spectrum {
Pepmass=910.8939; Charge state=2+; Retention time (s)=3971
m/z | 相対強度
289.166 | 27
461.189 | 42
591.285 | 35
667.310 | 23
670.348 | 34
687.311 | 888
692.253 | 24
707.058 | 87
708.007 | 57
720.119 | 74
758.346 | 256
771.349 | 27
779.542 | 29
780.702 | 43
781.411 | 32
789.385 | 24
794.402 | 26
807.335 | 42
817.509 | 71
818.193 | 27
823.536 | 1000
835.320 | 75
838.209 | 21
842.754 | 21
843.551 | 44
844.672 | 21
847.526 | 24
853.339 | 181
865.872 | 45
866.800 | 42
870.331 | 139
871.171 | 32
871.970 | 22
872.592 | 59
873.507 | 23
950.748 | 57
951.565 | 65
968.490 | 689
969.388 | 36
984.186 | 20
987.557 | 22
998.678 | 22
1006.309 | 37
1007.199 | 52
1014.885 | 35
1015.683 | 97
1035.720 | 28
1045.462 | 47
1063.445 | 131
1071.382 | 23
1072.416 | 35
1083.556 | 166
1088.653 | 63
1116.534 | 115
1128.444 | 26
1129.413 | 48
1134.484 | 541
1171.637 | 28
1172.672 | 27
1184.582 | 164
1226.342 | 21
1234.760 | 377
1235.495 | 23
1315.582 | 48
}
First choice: no reliable match

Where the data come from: The study covers Mus musculus and Rattus norvegicus. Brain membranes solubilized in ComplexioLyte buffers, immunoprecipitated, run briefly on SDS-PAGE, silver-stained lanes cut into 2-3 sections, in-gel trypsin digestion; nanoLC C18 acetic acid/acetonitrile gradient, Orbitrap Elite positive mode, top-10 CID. Recorded for this sample: method: Orbitrap Elite, nanoLC-MS/MS, CID top-10, positive; genotype: wild type; treatment: affinity purification with anti-His-tag antibody. Proteolysis: trypsin. Fragmented by CID.